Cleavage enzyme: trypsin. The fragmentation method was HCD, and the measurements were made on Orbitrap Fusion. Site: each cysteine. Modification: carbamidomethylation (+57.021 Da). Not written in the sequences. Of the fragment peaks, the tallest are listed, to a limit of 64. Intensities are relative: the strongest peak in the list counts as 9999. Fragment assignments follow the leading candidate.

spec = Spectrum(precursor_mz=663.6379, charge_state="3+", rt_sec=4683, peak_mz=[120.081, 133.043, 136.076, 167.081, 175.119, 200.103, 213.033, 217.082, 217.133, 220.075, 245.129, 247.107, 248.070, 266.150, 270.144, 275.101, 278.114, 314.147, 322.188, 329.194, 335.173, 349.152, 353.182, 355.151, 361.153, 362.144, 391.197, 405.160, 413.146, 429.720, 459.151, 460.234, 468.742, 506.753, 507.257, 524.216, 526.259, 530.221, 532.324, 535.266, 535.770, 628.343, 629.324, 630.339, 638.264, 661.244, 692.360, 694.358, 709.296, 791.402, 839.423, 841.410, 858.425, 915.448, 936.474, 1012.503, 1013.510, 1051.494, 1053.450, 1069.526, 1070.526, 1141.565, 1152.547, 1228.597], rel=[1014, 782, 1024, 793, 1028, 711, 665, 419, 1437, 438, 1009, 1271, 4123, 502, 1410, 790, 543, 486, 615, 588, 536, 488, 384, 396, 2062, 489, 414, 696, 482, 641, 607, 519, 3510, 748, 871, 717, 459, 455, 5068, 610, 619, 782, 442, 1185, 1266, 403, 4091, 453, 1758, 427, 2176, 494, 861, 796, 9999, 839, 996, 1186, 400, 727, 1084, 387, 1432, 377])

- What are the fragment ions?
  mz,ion
175.119,y1 +R
322.188,y2 +F
532.324,y4 +PI
692.360,y5 +C
839.423,y6 +F
936.474,y7 +P
468.742,y7²⁺
1051.494,y8 +D
526.259,y8²⁺
1152.547,y9 +T
248.070,b2 +SC
361.153,b3 +I
524.216,b4 +Y
638.264,b5 +N
709.296,b6 +A
460.234,y7-NH3²⁺
220.075,a2
200.103,int AQ
217.082,int TD
217.133,int PF-CO
245.129,int PF
278.114,int YN
314.147,int NAQ
349.152,int YNA
391.197,int IYN
405.160,int PFC
120.081,F immonium
133.043,C(cam) immonium
136.076,Y immonium

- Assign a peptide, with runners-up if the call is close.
  * SCIYNAQTDPFCPIFR 0.99

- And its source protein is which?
  P2X purinoceptor 4 (P2rx4, P51577), residues 216 to 231.